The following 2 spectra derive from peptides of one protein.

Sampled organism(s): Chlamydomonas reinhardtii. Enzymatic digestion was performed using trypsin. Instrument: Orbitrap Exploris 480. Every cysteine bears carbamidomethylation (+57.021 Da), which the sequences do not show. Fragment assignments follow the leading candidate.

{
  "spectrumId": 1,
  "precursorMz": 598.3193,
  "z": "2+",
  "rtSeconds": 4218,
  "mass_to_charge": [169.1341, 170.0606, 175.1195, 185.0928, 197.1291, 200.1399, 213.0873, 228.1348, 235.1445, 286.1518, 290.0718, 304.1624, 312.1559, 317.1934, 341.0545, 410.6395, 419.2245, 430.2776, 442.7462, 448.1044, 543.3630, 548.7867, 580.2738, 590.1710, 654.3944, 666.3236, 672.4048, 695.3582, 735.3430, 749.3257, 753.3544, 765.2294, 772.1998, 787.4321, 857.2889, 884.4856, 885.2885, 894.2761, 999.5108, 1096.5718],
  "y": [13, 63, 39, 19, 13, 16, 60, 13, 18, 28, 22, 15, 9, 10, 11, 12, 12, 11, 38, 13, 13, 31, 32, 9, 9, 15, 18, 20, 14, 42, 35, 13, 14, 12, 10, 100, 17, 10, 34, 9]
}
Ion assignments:
- 175.12: y1 +R
- 317.19: y3 +AA
- 430.28: y4 +L
- 543.36: y5 +L
- 672.40: y6 +E
- 787.43: y7 +D
- 884.49: y8 +P
- 442.75: y8(2+)
- 999.51: y9 +D
- 1096.57: y10 +P
- 548.79: y10(2+)
- 197.13: b2 +VP
- 312.16: b3 +D
- 654.39: y6-H2O
- 169.13: a2
- 185.09: int PD-CO
- 213.09: int PD
Best match: VPDPDELLAAR (0.99)

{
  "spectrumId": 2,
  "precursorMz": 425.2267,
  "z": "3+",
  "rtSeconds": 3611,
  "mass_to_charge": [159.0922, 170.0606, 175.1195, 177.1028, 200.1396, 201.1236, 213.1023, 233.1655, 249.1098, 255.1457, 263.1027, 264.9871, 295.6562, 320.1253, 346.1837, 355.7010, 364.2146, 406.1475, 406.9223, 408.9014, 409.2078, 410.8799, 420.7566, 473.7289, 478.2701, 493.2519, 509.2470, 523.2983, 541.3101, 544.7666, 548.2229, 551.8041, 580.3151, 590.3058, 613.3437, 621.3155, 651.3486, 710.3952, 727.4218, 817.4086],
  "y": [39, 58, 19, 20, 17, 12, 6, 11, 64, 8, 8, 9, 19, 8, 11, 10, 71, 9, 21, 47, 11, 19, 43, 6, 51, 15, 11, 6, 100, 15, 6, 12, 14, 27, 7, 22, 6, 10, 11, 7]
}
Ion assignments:
- 175.12: y1 +R
- 727.42: y6
- 364.21: y6(2+)
- 420.76: y7(2+) +L
- 478.27: y8(2+) +D
- 551.80: y9(2+) +F
- 580.32: y10(2+) +G
- 613.34: y5-NH3
- 710.40: y6-NH3
- 355.70: y6-NH3(2+)
- 320.13: int GFD
Best match: GGGFDLPGELRR (0.99)

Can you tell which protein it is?
ABC transporter domain-containing protein (CHLRE_11g467597v5, A0A2K3D7F0).

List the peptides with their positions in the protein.
GGGFDLPGELRR (285-296), VPDPDELLAAR (875-885).

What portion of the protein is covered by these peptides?
2% coverage, from 23 of 1487 residues.